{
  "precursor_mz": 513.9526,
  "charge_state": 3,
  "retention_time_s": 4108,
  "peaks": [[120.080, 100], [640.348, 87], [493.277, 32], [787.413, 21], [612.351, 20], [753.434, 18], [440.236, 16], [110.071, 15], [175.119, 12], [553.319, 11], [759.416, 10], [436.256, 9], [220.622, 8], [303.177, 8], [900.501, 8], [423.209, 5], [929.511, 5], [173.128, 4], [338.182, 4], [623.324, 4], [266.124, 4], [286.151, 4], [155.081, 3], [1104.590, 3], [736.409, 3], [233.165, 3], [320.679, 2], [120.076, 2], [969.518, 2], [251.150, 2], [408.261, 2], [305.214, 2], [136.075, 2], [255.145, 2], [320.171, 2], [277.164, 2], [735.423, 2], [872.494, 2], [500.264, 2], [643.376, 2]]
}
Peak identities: 110.07 [imm(H)], 120.08 [imm(F)], 175.12 [y1+], 220.62 [y3++], 251.15 [internal LH], 266.12 [internal HQ], 277.16 [y4++], 286.15 [y2-NH3+], 303.18 [y2+], 305.21 [whole tag], 320.17 [internal SLH-H2O], 320.68 [y5++], 338.18 [internal SLH], 408.26 [a1+], 423.21 [y3-NH3+], 436.26 [b1+], 440.24 [y3+], 493.28 [b2+], 553.32 [y4+], 612.35 [a3+], 623.32 [y5-NH3+], 640.35 [b3+], 735.42 [y6-H2O+], 736.41 [y6-NH3+], 753.43 [y6+], 759.42 [a4+], 787.41 [b4+], 900.50 [b5+], 969.52 [b6-H2O+], 1104.59 [y9+]
Leading candidate: [TMTpro]-MGFFLSLHQR
Reliability: 0.99
Formula: C65[13C]7H111N17[15N]2O16S
Calculated monoisotopic mass: 1538.8352 Da
Precursor error: +0.5 ppm
Intensity explained: 94%
Bond coverage: 9 of 9
Source protein: Protein AAR2 homolog (AAR2, Q9Y312)
Protein positions: 75-84
Order not fixed by the main ion series: none

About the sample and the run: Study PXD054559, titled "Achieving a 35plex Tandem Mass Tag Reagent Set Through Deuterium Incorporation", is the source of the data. Material from Homo sapiens was analysed. Experimental condition: material: cells. Proteolytic enzyme: trypsin. Precursors were fragmented using HCD.